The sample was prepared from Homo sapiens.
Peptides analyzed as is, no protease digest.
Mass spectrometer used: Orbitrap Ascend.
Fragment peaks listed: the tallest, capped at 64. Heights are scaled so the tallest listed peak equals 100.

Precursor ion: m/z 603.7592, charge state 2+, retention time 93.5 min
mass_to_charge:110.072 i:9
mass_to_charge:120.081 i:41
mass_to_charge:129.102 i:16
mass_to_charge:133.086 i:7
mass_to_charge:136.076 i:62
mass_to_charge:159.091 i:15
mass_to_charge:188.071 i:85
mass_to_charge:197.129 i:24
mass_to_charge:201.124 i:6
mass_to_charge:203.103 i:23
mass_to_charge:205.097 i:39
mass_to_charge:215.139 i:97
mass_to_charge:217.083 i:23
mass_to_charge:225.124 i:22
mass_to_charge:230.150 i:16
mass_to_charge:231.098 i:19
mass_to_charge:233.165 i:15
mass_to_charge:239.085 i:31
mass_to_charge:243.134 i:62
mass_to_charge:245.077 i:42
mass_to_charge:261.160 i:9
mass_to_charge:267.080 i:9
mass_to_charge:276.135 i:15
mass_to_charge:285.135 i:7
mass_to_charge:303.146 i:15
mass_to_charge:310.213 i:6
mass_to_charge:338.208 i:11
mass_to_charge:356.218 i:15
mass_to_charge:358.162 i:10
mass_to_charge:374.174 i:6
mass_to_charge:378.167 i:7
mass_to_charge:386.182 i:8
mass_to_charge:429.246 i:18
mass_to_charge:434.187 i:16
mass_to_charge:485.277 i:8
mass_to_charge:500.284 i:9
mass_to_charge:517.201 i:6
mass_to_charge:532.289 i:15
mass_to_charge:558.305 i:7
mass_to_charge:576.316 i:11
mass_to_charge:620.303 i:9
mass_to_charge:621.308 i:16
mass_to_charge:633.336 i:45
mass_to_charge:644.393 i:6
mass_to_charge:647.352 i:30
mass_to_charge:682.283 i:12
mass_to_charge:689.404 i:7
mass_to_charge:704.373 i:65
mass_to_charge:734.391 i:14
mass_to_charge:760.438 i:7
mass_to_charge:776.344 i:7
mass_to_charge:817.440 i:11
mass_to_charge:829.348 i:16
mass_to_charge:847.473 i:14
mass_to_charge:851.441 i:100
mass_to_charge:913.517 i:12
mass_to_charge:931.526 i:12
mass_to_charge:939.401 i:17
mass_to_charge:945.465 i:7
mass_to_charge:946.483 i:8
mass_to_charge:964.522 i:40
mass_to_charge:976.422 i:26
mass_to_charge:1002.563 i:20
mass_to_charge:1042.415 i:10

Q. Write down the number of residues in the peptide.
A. Residues: 9.

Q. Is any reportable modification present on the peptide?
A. No modification to report.

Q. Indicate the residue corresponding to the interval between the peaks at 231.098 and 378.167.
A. Here the gap is 147.069, a match for phenylalanine (F) with its residue mass of 147.068.

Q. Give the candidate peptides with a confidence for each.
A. TEFFSYEHF
Conf.: 98%
Not ruled out: nothing close

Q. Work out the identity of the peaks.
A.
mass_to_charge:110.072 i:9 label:imm(H)
mass_to_charge:120.081 i:41 label:imm(F)
mass_to_charge:129.102 i:16 label:?
mass_to_charge:133.086 i:7 label:?
mass_to_charge:136.076 i:62 label:imm(Y)
mass_to_charge:159.091 i:15 label:?
mass_to_charge:188.071 i:85 label:?
mass_to_charge:197.129 i:24 label:?
mass_to_charge:201.124 i:6 label:?
mass_to_charge:203.103 i:23 label:a2
mass_to_charge:205.097 i:39 label:?
mass_to_charge:215.139 i:97 label:?
mass_to_charge:217.083 i:23 label:?
mass_to_charge:225.124 i:22 label:?
mass_to_charge:230.150 i:16 label:?
mass_to_charge:231.098 i:19 label:b2
mass_to_charge:233.165 i:15 label:?
mass_to_charge:239.085 i:31 label:?
mass_to_charge:243.134 i:62 label:?
mass_to_charge:245.077 i:42 label:?
mass_to_charge:261.160 i:9 label:?
mass_to_charge:267.080 i:9 label:?
mass_to_charge:276.135 i:15 label:?
mass_to_charge:285.135 i:7 label:y2-H2O
mass_to_charge:303.146 i:15 label:y2
mass_to_charge:310.213 i:6 label:?
mass_to_charge:338.208 i:11 label:?
mass_to_charge:356.218 i:15 label:?
mass_to_charge:358.162 i:10 label:?
mass_to_charge:374.174 i:6 label:?
mass_to_charge:378.167 i:7 label:b3
mass_to_charge:386.182 i:8 label:?
mass_to_charge:429.246 i:18 label:?
mass_to_charge:434.187 i:16 label:?
mass_to_charge:485.277 i:8 label:?
mass_to_charge:500.284 i:9 label:?
mass_to_charge:517.201 i:6 label:?
mass_to_charge:532.289 i:15 label:?
mass_to_charge:558.305 i:7 label:?
mass_to_charge:576.316 i:11 label:?
mass_to_charge:620.303 i:9 label:?
mass_to_charge:621.308 i:16 label:?
mass_to_charge:633.336 i:45 label:?
mass_to_charge:644.393 i:6 label:?
mass_to_charge:647.352 i:30 label:?
mass_to_charge:682.283 i:12 label:y5
mass_to_charge:689.404 i:7 label:?
mass_to_charge:704.373 i:65 label:?
mass_to_charge:734.391 i:14 label:?
mass_to_charge:760.438 i:7 label:?
mass_to_charge:776.344 i:7 label:?
mass_to_charge:817.440 i:11 label:?
mass_to_charge:829.348 i:16 label:y6
mass_to_charge:847.473 i:14 label:?
mass_to_charge:851.441 i:100 label:?
mass_to_charge:913.517 i:12 label:?
mass_to_charge:931.526 i:12 label:?
mass_to_charge:939.401 i:17 label:?
mass_to_charge:945.465 i:7 label:?
mass_to_charge:946.483 i:8 label:?
mass_to_charge:964.522 i:40 label:?
mass_to_charge:976.422 i:26 label:y7
mass_to_charge:1002.563 i:20 label:?
mass_to_charge:1042.415 i:10 label:?
Probable co-eluting peptide: ELIFATKQAW (2+), giving y1 205.097, b2 243.134, y2 276.135, b3 356.218, y4 532.289, y5 633.336, y6 704.373, y7 851.441, b8 931.526, y8 964.522, b9 1002.563